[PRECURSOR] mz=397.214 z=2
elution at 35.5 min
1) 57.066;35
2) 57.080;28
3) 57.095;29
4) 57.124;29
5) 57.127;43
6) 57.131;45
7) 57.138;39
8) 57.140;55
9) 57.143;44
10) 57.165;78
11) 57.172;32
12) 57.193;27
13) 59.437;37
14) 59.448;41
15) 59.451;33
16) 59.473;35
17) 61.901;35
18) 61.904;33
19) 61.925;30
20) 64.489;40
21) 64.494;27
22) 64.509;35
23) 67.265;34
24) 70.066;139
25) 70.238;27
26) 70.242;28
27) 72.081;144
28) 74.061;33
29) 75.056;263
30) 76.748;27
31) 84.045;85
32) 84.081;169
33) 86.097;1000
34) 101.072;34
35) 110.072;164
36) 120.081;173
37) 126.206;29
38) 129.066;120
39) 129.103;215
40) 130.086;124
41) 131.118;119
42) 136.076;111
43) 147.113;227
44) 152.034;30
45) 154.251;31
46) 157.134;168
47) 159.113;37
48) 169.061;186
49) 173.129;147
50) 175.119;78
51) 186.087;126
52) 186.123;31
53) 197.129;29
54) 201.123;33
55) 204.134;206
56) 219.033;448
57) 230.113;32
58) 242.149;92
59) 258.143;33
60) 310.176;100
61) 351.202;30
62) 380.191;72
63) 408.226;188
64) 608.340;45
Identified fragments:
  147.113 y1 +K
  204.134 y2 +G
  351.202 y3 +F
  408.226 y4 +G
  608.340 y6 +SI
  186.087 b2 +GQ
  129.103 y1-H2O
  130.086 y1-NH3
  186.123 y2-H2O
  169.061 b2-NH3
  258.143 int. SIG
  84.045 imm(Q-NH3)
  84.081 imm(K-NH3)
  86.097 imm(L/I)
  101.072 imm(Q)
  120.081 imm(F)
Peptide call: GQSIGFGK
Confidence: secure, 98%
PTMs: none | Formula: C35H56N10O11 | Theoretical neutral mass: 792.4130 Da | Matched intensity: 46% | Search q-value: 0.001 | Residues the ladder does not order: G1-Q2, S3-I4

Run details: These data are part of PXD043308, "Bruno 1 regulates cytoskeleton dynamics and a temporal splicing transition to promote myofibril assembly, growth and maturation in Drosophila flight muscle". Species of origin: Drosophila melanogaster. Protein cleavage by trypsin. Setup: Q Exactive HF, HCD.